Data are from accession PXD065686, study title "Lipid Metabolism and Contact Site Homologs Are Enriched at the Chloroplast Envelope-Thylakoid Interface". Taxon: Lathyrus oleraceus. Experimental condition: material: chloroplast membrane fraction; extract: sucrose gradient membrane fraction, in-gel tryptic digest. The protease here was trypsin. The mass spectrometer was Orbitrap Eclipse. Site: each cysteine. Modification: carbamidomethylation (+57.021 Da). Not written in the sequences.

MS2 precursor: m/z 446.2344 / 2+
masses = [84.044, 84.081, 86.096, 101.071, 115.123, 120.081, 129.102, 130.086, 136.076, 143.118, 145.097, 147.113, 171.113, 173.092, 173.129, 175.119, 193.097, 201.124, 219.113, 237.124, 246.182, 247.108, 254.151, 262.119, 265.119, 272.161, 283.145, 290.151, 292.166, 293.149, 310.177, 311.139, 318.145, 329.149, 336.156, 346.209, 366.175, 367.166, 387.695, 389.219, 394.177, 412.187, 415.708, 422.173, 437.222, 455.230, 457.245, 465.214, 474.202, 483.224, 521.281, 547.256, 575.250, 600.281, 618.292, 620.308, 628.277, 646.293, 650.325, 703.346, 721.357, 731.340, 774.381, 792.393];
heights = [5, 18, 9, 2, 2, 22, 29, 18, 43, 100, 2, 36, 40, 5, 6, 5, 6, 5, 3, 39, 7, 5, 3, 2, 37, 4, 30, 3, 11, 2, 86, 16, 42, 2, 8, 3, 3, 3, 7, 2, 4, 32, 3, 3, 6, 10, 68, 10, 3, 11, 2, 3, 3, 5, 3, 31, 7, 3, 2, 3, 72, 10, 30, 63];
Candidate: VATYFYK 99%
Cleavages seen: 6 of 6 | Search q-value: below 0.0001 | Measured neutral mass: 890.454 Da | Order taken from the database: none
Fragment assignments:
84.081  immonium K-NH3
120.081  immonium F
129.102  y1-H2O
130.086  y1-NH3
136.076  immonium Y
143.118  a2
145.097  AT-CO internal
147.113  y1
171.113  b2
173.092  AT internal
237.124  TY-CO internal
247.108  TY-H2O internal
254.151  b3-H2O
265.119  TY internal
272.161  b3
283.145  YF-CO internal
292.166  y2-H2O
293.149  y2-NH3
310.177  y2
311.139  YF internal
318.145  ATY-H2O internal
336.156  ATY internal
387.695  y6-H2O 2+
394.177  TYF-H2O internal
412.187  TYF internal
457.245  y3
474.202  YFY internal
483.224  ATYF internal
575.250  TYFY internal
620.308  y4
703.346  y5-H2O
721.357  y5
774.381  y6-H2O
792.393  y6